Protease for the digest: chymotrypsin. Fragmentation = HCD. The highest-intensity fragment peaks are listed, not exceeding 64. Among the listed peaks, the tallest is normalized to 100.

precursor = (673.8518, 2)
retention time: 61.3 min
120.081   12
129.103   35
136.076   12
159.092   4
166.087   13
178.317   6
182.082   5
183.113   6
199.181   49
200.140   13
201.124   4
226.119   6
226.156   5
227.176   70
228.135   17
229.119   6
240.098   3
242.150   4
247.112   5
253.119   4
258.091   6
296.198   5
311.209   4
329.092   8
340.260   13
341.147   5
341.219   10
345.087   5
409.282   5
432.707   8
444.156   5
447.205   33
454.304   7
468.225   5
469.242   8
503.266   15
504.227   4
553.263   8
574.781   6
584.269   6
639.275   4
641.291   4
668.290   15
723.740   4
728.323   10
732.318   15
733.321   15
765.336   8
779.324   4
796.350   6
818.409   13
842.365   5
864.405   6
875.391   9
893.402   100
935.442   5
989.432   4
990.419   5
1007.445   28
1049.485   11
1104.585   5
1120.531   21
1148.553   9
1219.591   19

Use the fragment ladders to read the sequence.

For the precursor at m/z 673.8518 in charge state 2+, the neutral mass is 1345.689 Da.

y ions, from the C-terminus, starting at water plus a proton (19.018):
y1 166.087: +147.069 = F
y2 253.119: +87.032 = S
y ion 553.263: +300.144 = a gap that this step does not resolve
y ion 668.290: +115.027 = D
y ion 796.350: +128.060 = Q
y ion 893.402: +97.052 = P
y ion 1007.445: +114.043 = N
y ion 1120.531: +113.086 = L/I
End of the y ladder to MH+: 226.17 = a mass that would fit L/I + L/I

b ladder, read from the N-terminal end, beginning with a proton (1.007):
b2 227.176: +226.169 = a mass that would fit L/I + L/I
b3 340.260: +113.084 = L/I
b4 454.304: +114.044 = N

Result: <226.169>LNPQD<300.144>SF, incomplete where a mass is shown. Read L as L or I.

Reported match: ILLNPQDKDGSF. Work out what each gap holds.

IL weighs 226.168, for the gap of 226.169.
KDG weighs 300.143, for the gap of 300.144.
Peptide mass: 1345.688 Da (calculated).

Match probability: 0.99
Peaks accounted for:
- Imm-F, 120.081
- y(1), 166.087
- a(2), 199.181
- int LN-CO, 200.140
- int PQ, 226.119
- b(2), 227.176
- int LN, 228.135
- y(2), 253.119
- b(3), 340.260
- int PQD, 341.147
- int LLN, 341.219
- y(8)^2+, 447.205
- b(4), 454.304
- int PQDK, 469.242
- y(9)^2+, 504.227
- y(5), 553.263
- int PQDKD, 584.269
- int PQDKDG, 641.291
- y(6), 668.290
- y(7)-NH3, 779.324
- y(7), 796.350
- y(8)-H2O, 875.391
- y(8), 893.402
- y(9)-H2O, 989.432
- y(9)-NH3, 990.419
- y(9), 1007.445
- y(10), 1120.531